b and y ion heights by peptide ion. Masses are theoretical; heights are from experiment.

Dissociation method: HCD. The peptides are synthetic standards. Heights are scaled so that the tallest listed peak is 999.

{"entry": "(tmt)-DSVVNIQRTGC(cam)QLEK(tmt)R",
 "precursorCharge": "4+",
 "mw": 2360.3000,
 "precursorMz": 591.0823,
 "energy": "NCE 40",
 "mzs": [175.119, 266.692, 345.197, 432.229, 531.298, 532.377, 560.311, 571.330, 610.835, 630.366, 650.365, 673.044, 729.737, 730.380, 744.409, 794.409, 850.951, 866.478, 915.472],
 "intensities": [470, 646, 235, 411, 999, 59, 176, 118, 353, 470, 59, 294, 294, 353, 881, 176, 59, 118, 118],
 "assignment": ["y1+", "y2++", "b1+", "b2+", "b3+", "y2+", "y7++", "b8++", "y8++", "b4+", "b10++", "y15+++", "b15+++", "b11++", "b5+", "b12++", "b13++", "y12++", "b14++"]}

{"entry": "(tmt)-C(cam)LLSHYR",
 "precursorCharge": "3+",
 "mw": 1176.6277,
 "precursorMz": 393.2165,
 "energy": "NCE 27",
 "mzs": [175.119, 238.124, 281.640, 338.182, 390.201, 420.734, 475.241, 503.285, 562.273, 616.369, 675.357, 703.401, 788.441],
 "intensities": [130, 410, 320, 450, 949, 30, 390, 999, 909, 190, 80, 110, 10],
 "assignment": ["y1+", "y3++", "y4++", "y2+", "b1+", "b5++", "y3+", "b2+", "y4+", "b3+", "y5+", "b4+", "y6+"]}

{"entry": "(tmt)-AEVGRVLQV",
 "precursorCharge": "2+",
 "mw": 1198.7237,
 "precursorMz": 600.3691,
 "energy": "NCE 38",
 "mzs": [118.086, 246.145, 301.207, 359.229, 371.724, 421.258, 430.250, 477.800, 529.318, 541.830, 586.340, 614.398, 671.420, 742.441, 770.488, 899.531, 954.593],
 "intensities": [50, 280, 509, 80, 999, 220, 759, 470, 460, 759, 190, 60, 230, 20, 360, 240, 40],
 "assignment": ["y1+", "y2+", "b1+", "y3+", "b5++", "b6++", "b2+", "b7++", "b3+", "b8++", "b4+", "y5+", "y6+", "b5+", "y7+", "y8+", "b7+"]}

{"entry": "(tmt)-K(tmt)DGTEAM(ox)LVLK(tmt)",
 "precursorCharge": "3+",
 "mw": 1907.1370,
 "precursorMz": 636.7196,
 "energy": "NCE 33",
 "mzs": [294.218, 294.718, 351.731, 376.276, 380.242, 424.777, 430.766, 489.360, 495.287, 530.806, 587.428, 588.428, 604.323, 660.865, 661.365, 701.512, 710.400, 766.942, 848.548, 860.524, 919.585, 989.567, 1060.604, 1206.697],
 "intensities": [40, 20, 709, 559, 50, 10, 100, 999, 589, 619, 50, 569, 769, 420, 280, 280, 260, 40, 20, 20, 30, 50, 30, 20],
 "assignment": ["b1++", "y3++", "b2++", "y1+", "b3++", "y5++", "b4++", "y2+", "b5++", "b6++", "b1+", "y3+", "b7++", "b8++", "y10++", "y4+", "b9++", "b10++", "y5+", "b4+", "y6+", "b5+", "b6+", "y9+"]}

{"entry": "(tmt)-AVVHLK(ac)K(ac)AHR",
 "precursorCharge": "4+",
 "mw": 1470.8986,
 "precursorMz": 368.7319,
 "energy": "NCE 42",
 "mzs": [156.593, 175.119, 301.207, 312.178, 318.705, 325.195, 362.217, 383.215, 400.276, 487.288, 499.344, 553.320, 636.403, 723.426, 749.487, 836.510],
 "intensities": [60, 519, 999, 220, 100, 10, 30, 270, 819, 20, 519, 180, 100, 130, 10, 90],
 "assignment": ["y2++", "y1+", "b1+", "y2+", "b4++", "y7+++", "y5++", "y3+", "b2+", "y7++", "b3+", "y4+", "b4+", "y5+", "b5+", "y6+"]}

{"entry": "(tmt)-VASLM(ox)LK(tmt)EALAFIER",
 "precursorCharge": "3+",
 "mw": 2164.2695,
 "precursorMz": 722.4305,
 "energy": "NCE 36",
 "mzs": [175.119, 304.162, 329.239, 374.721, 400.276, 417.246, 487.308, 564.314, 600.392, 609.388, 635.351, 653.390, 673.910, 709.428, 709.932, 747.427, 748.435, 765.970, 783.450, 801.489, 819.472, 839.992, 860.511, 875.023, 883.508, 919.026, 931.565, 948.515, 996.086, 1305.773, 1418.857],
 "intensities": [999, 80, 390, 20, 210, 50, 180, 130, 210, 90, 140, 180, 120, 220, 290, 70, 150, 220, 30, 340, 250, 30, 40, 220, 70, 180, 70, 230, 200, 60, 30],
 "assignment": ["y1+", "y2+", "b1+", "y6++", "b2+", "y3+", "b3+", "y4+", "b4+", "b7++", "y5+", "y9++", "b8++", "b9++", "y10++", "b5+", "y6+", "b10++", "y11++", "b11++", "y7+", "y12++", "b6+", "b12++", "y13++", "y14++", "b13++", "y8+", "b14++", "y9+", "y10+"]}

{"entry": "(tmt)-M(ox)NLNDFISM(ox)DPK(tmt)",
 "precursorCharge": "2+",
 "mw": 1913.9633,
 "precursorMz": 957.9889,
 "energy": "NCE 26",
 "mzs": [376.276, 377.206, 473.328, 588.355, 604.333, 718.376, 735.391, 822.423, 833.402, 935.507, 980.471, 1082.575, 1093.555, 1180.587, 1311.645, 1442.649],
 "intensities": [20, 20, 999, 20, 20, 10, 10, 40, 70, 10, 20, 50, 40, 10, 10, 190],
 "assignment": ["y1+", "b1+", "y2+", "y3+", "b3+", "b4+", "y4+", "y5+", "b5+", "y6+", "b6+", "y7+", "b7+", "b8+", "y9+", "b10+"]}

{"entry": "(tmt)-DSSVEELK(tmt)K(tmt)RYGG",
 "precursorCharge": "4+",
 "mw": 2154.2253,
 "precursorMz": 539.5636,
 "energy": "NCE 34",
 "mzs": [345.197, 427.280, 470.294, 519.261, 568.676, 604.352, 618.330, 747.372, 769.459, 876.415],
 "intensities": [285, 856, 999, 714, 143, 571, 285, 285, 143, 143],
 "assignment": ["b1+", "y7+++", "y8+++", "b3+", "b9+++", "y12+++", "b4+", "b5+", "y9++", "b6+"]}

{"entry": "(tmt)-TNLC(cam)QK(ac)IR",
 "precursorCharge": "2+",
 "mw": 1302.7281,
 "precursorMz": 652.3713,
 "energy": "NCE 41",
 "mzs": [175.119, 288.203, 331.218, 445.261, 458.309, 508.773, 558.345, 586.367, 718.376, 746.398, 846.434, 859.482, 973.525, 1016.540],
 "intensities": [999, 140, 240, 490, 130, 40, 370, 120, 330, 150, 370, 120, 200, 100],
 "assignment": ["y1+", "y2+", "b1+", "b2+", "y3+", "b6++", "b3+", "y4+", "b4+", "y5+", "b5+", "y6+", "y7+", "b6+"]}

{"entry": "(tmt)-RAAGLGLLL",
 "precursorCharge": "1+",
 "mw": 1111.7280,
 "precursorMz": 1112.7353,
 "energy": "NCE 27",
 "mzs": [386.271, 457.308, 528.346, 698.451, 755.473, 868.557, 981.641],
 "intensities": [719, 200, 210, 230, 160, 300, 999],
 "assignment": ["b1+", "b2+", "b3+", "b5+", "b6+", "b7+", "b8+"]}

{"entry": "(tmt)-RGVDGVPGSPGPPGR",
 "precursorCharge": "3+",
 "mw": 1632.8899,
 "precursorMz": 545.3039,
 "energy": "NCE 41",
 "mzs": [175.119, 193.639, 213.627, 222.150, 232.140, 271.684, 290.664, 329.193, 334.180, 357.708, 386.271, 407.243, 411.217, 426.246, 443.293, 455.769, 483.267, 484.280, 527.796, 542.361, 580.320, 604.833, 657.388, 667.352, 714.410, 724.374, 813.478, 821.426, 967.552, 977.516, 1054.584],
 "intensities": [110, 20, 160, 40, 20, 20, 200, 999, 20, 609, 60, 150, 30, 300, 10, 60, 450, 200, 80, 40, 759, 60, 340, 130, 410, 430, 190, 500, 40, 110, 20],
 "assignment": ["y1+", "b1++", "y4++", "b2++", "y2+", "b3++", "y6++", "y3+", "y7++", "b5++", "b1+", "b6++", "y9++", "y4+", "b2+", "b7++", "y5+", "b8++", "b9++", "b3+", "y6+", "b11++", "b4+", "y7+", "b5+", "y8+", "b6+", "y9+", "b8+", "y11+", "b9+"]}